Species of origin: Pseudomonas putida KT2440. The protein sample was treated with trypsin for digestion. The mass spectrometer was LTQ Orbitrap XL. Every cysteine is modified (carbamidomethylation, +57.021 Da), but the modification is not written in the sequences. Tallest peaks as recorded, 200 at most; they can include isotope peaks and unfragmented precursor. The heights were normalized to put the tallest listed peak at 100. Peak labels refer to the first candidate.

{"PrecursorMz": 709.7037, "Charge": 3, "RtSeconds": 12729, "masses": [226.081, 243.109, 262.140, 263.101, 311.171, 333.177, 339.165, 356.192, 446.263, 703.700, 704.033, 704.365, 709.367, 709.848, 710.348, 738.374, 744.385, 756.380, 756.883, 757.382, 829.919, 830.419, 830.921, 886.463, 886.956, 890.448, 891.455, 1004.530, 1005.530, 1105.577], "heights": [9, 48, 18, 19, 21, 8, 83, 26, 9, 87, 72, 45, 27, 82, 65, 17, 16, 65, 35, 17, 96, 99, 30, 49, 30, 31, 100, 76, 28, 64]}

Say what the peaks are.
262.140 = y2 +DK, 333.177 = y3 +A, 446.263 = y4 +L, 890.448 = y8, 1105.577 = y10 +SK, 756.380 = y14++, 829.919 = y15++ +F, 886.463 = y16++ +L, 243.109 = b2 +QN, 356.192 = b3 +L, 226.081 = b2-NH3, 339.165 = b3-NH3, 1004.530 = b9-H2O, 703.700 = parent-H2O+++, 704.033 = parent-H2O+++ iso1, 704.365 = parent-H2O+++ iso2, 756.883 = y14++ iso1, 757.382 = y14++ iso2, 830.419 = y15++ iso1, 830.921 = y15++ iso2, 1005.530 = b9-H2O iso1

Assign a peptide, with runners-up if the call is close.
1. QNLLFSATFSKDITDLADK (prob. 0.99)

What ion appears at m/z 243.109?
The ion observed at m/z 243.109 is b2. It represents the first 2 residues (QN), charge 1+.

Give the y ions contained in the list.
y2, y3, y4, y8, y10, y14, y15 and y16.

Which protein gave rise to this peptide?
ATP-dependent RNA helicase RhlE (rhlE, Q88D48), residues 186 to 204.

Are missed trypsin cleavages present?
1 (after K11).